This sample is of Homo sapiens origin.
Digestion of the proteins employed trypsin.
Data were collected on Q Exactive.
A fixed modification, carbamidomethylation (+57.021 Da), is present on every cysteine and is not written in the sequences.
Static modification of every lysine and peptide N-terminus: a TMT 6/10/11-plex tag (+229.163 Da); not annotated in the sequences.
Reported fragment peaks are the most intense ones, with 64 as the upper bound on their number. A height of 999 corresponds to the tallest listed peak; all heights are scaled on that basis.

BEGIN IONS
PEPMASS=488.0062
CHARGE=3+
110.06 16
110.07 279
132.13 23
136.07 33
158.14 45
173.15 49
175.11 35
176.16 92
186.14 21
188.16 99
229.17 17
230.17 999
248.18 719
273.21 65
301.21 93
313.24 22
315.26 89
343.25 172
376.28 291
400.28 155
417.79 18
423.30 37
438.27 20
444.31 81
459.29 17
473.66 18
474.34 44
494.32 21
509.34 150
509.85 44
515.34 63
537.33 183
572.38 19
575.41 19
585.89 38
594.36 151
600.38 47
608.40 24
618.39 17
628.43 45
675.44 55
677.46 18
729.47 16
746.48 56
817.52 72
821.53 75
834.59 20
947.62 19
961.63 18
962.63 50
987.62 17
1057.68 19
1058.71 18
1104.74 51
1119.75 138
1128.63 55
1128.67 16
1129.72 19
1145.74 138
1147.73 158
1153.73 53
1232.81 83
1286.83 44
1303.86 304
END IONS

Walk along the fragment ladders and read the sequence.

For the precursor at m/z 488.0062 in charge state 3+, the neutral mass is 1460.997 Da.

y ions: C-terminus first, starting mass water plus a proton (19.018):
y1 376.28: +357.26 = K(+229.16)
y3 834.59: +458.31 = a mass that would fit K(+229.16) + T
y ion 1119.75: +285.16 = a mass that would fit E + R, or V + W
The last y ion falls 342.25 short of MH+, which corresponds to L/I with the terminal +229.16

b ladder, read from the N-terminal end, beginning with a proton (1.007):
b1 343.25: +342.24 = L/I with the terminal +229.16
b2 444.31: +101.06 = T
b3 515.34: +71.03 = A
b4 628.43: +113.09 = L/I
b5 729.47: +101.04 = T
Beyond the last b ion, up to the whole peptide (MH+, less water): 714.52 = possibly K(+229.16) + K(+229.16)

b 729.47 plus y 376.28 differs from the neutral mass plus two protons by 357.26 = K(+229.16)

The matched peptide is LTALTKK, calculated mass 1460.990 Da. Note that the steps do not separate L from I.

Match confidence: 0.98
Assignments:
m/z 230.17: whole tag
m/z 376.28: y1
m/z 343.25: b1
m/z 1119.75: y6
m/z 315.26: a1
m/z 444.31: b2
m/z 515.34: b3
m/z 628.43: b4
m/z 474.34: y4(2+)
m/z 509.85: y5(2+)
m/z 834.59: y3
m/z 417.79: y3(2+)
m/z 729.47: b5